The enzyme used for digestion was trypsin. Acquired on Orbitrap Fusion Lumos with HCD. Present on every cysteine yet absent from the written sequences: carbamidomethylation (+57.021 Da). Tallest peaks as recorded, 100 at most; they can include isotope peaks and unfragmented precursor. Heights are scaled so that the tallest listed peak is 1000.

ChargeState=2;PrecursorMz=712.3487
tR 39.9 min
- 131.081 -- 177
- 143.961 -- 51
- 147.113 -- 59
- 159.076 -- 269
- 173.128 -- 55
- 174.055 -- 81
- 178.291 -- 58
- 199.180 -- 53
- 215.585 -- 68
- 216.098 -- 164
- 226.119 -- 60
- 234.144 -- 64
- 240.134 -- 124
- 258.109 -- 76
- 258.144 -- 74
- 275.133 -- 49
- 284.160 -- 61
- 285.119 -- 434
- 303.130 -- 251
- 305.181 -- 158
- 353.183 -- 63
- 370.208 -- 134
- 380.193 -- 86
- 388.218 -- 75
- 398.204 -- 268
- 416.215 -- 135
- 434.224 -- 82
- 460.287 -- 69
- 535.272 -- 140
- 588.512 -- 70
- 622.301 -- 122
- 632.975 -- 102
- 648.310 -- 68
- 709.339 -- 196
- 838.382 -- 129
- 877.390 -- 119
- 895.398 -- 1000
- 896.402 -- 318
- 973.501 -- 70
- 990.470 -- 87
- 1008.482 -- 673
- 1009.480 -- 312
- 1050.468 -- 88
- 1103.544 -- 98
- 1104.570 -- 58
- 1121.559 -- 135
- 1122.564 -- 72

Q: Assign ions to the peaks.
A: 131.081 a2+, 147.113 y1+, 159.076 b2+, 216.098 b3+, 234.144 y2+, 240.134 int(GSI-H2O), 258.144 int(GSI), 275.133 a4+, 285.119 b4-H2O+, 303.130 b4+, 305.181 y3+, 388.218 a5+, 398.204 b5-H2O+, 416.215 b5+, 434.224 y4+, 535.272 y5+, 622.301 y6+, 709.339 y7+, 838.382 y8+, 877.390 y9-H2O+, 895.398 y9+, 896.402 y9+ M+1, 990.470 b11+, 1008.482 y10+, 1009.480 y10+ M+1, 1121.559 y11+, 1122.564 y11+ M+1

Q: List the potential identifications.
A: SAGSILGESSTEASK
Est. probability: 0.99
Runners-up: n/a